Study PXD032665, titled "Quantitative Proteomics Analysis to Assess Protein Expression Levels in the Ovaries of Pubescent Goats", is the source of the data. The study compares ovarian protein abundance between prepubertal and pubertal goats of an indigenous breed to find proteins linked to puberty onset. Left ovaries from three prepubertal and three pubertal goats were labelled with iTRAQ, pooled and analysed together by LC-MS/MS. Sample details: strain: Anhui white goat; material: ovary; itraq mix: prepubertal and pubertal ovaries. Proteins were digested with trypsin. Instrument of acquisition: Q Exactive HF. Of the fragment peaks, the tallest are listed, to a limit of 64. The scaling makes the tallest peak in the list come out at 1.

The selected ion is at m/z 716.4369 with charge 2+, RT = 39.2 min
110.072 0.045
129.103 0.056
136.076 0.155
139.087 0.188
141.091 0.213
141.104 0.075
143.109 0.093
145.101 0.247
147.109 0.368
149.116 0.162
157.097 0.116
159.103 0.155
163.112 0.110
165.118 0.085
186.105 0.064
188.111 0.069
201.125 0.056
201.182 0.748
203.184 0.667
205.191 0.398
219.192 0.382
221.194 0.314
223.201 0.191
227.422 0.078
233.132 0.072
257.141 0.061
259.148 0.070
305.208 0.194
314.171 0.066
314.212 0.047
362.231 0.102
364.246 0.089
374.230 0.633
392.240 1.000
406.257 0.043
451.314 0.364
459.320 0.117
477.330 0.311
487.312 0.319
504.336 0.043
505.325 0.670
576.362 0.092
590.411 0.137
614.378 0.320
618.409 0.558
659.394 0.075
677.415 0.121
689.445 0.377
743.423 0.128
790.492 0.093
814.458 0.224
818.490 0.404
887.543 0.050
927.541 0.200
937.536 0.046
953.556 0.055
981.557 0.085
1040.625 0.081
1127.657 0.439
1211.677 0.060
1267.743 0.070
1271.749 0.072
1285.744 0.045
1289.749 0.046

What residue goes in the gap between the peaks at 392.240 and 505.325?
The distance between the peaks is 113.085, which fits the residue mass of leucine or isoleucine (L/I), 113.084.

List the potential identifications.
(itraq8)-SILAEYK(itraq8), confident, 99%

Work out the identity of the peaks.
392.240  b1
505.325  b2
618.409  b3
818.490  b5
689.445  b4
451.314  y1
614.378  y2
487.312  b2-H2O
477.330  a2
814.458  y4
927.541  y5
136.076  Imm-Y
590.411  a3
743.423  y3
790.492  a5
364.246  a1
981.557  b6
1040.625  y6
314.171  int(LAE)
953.556  a6

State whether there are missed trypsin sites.
There are none.

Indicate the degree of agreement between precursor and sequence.
Calculated m/z 716.4370 implies an error of -0.1 ppm.

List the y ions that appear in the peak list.
y1, y2, y3, y4, y5 and y6.

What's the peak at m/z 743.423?
You are looking at y3 at m/z 743.423, which corresponds to the last 3 residues (EYK), charge 1+.